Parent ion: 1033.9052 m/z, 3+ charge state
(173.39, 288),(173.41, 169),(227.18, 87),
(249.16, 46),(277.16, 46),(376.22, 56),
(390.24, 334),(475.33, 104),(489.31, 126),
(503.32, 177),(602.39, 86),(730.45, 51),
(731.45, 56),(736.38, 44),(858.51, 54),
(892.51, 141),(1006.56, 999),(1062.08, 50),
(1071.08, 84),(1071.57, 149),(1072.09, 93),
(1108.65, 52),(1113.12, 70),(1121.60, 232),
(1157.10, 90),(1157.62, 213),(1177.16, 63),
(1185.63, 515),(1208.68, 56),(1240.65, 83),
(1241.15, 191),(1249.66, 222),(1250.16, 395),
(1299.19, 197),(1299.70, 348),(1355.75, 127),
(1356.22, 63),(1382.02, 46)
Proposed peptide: ILYIVQGATEPPTFTLFTSKPLTASYLK
Est. probability: 0.90
Modified residues: none; Elemental formula: C148H231N31O41; Calculated monoisotopic mass: 3098.6944 Da; Intensity explained: 71%; Backbone bonds with an ion: 10 of 27; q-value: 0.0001; Protein: GTPase Der (der, A0A0D8FRW3); Position in protein: 402-429; Protein's organism: Ferrimicrobium acidiphilum
Fragment annotation: y8 892.51, y12 1355.75, y18++ 1006.56, y19++ 1071.08, y20++ 1121.60, y23++ 1249.66, y24++ 1299.19, b2 227.18, b3 390.24, b4 503.32, b5 602.39, b6 730.45, b8 858.51, y19-H2O++ 1062.08, y23-H2O++ 1240.65, y23-NH3++ 1241.15, b10-NH3 1071.57, a4 475.33, internal LY-CO 249.16, internal LY 277.16, internal YIV 376.22, internal LYIV 489.31, y23++ 13C 1250.16, y24++ 13C 1299.70

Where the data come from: The sample was prepared from Ferrimicrobium acidiphilum DSM 19497. Proteins were digested with trypsin. Spectra from Orbitrap Fusion, fragmentation method HCD.